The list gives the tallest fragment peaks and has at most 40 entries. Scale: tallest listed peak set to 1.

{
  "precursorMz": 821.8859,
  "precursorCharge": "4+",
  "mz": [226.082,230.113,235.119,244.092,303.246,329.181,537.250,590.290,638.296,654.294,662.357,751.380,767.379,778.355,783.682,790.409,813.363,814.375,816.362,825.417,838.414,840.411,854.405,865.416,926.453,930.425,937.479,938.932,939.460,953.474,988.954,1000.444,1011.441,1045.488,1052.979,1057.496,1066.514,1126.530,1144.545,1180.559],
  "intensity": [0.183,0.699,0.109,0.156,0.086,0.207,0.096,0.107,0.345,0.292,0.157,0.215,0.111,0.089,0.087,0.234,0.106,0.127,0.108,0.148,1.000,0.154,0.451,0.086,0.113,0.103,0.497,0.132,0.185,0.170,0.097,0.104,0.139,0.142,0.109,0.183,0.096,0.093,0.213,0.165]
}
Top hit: TQVPHVYTMSPTKEEM(ox)TQNEVSITC(cam)MVK - 0.98
Modified residues: oxidation on M16 and carbamidomethylation on C25; Formula: C138H226N36O48S4; Calculated monoisotopic mass: 3283.5233 Da; Error: -2.7 ppm; Intensity explained: 63%; Cleavages seen: 15 of 27; Residues the ladder does not order: T1-Q2, P4-V6, P11-T17, C25-K28
Matched peaks: y7 = 838.414 | b2 = 230.113 | y8 = 937.479 | y5 = 638.296 | y6 = 751.380 | b10 = 1144.545 | b3 = 329.181 | b9 = 1057.496 | internal-NE-H2O = 226.082 | y10 = 1180.559 | b6 = 662.357 | internal-NE = 244.092 | b7 = 825.417 | b8 = 926.453 | internal-PH = 235.119 | b18 2+ = 1052.979 | b21 3+ = 816.362 | b17 2+ = 988.954 | y9 = 1066.514 | y4 = 537.250 | b10-H2O = 1126.530

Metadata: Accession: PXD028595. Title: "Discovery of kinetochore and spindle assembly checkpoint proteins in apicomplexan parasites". The biological source of the sample is Plasmodium berghei anka. The sample: strain: ANKA; extract: immunoprecipitation (on-bead digest). Measured on Q Exactive HF.